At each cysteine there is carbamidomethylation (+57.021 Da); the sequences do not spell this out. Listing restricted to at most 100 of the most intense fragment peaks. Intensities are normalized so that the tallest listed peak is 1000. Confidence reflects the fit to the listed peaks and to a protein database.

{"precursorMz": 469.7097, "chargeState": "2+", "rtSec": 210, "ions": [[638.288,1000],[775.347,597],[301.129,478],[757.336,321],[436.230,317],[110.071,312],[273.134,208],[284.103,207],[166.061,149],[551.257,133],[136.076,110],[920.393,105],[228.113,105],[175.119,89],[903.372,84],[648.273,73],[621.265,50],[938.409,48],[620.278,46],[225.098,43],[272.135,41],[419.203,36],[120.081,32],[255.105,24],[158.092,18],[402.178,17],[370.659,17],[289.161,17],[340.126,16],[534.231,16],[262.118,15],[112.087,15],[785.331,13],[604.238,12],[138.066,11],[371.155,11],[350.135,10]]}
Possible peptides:
* YHSDFNR (prob. 0.99)
Mods: none
Precursor mass error: +0.7 ppm
Matched intensity: 83%
Bonds covered: 6 of 6
Measured neutral mass: 937.405 Da
Order not shown by the fragments: none
Explained peaks: 175.119 -> y1; 289.161 -> y2; 436.230 -> y3; 551.257 -> y4; 638.288 -> y5; 775.347 -> y6; 301.129 -> b2; 158.092 -> y1-NH3; 272.135 -> y2-NH3; 419.203 -> y3-NH3; 534.231 -> y4-NH3; 620.278 -> y5-H2O; 621.265 -> y5-NH3; 757.336 -> y6-H2O; 273.134 -> a2; 938.409 -> prec; 225.098 -> int(HS); 262.118 -> int(FN); 340.126 -> int(HSD); 350.135 -> int(SDF); 110.071 -> immonium H; 112.087 -> immonium R-NH3; 120.081 -> immonium F; 136.076 -> immonium Y

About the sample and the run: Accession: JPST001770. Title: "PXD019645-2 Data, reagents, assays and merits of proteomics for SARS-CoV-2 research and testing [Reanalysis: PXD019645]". Cleavage enzyme: trypsin. Spectrometer: Orbitrap Fusion Lumos.